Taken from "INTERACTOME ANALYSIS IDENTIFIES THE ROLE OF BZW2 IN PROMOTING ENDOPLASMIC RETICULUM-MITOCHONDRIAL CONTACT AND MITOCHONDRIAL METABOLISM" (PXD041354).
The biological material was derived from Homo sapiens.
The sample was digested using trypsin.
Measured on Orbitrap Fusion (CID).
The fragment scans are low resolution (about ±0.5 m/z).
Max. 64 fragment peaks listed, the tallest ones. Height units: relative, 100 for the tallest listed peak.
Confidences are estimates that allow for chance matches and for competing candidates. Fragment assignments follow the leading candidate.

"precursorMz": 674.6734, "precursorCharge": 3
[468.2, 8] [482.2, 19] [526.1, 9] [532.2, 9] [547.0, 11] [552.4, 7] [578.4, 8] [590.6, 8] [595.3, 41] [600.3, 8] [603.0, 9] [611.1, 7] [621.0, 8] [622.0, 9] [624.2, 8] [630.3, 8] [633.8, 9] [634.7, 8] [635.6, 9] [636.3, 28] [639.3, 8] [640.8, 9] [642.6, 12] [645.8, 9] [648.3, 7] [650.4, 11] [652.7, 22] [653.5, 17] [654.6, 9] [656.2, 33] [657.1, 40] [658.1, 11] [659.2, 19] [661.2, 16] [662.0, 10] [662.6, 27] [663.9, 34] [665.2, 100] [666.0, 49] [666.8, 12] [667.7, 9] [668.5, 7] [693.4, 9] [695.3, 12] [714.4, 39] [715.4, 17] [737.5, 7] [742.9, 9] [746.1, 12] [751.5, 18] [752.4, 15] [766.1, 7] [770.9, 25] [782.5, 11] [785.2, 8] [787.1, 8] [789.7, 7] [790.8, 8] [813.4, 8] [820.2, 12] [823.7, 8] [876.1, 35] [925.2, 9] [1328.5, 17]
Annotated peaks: y(4) = 482.2, y(5) +I = 595.3, y(7) +GV = 751.5, y(10)^2+ +DNA = 526.1, y(13)^2+ +YFE = 746.1, y(15)^2+ +FL = 876.1, b(5) = 532.2, b(6) +Y = 695.3, b(11)^2+ = 636.3, b(12) +G = 1328.5, b(12)^2+ = 665.2, b(13)^2+ +V = 714.4, b(14)^2+ +I = 770.9
Peptide call: DGVFLYFEDNAGVIVNNK[+8.0142]
ID confidence: 0.99
Mods: a heavy SILAC label on K18; Formula: C86[13C]6H136N20[15N]2O29; Error: -0.1 ppm; Observed mass: 2020.998 Da; Order not fixed by the main ion series: D1-V3, F4-L5, F7-E8, D9-A11, V15-K18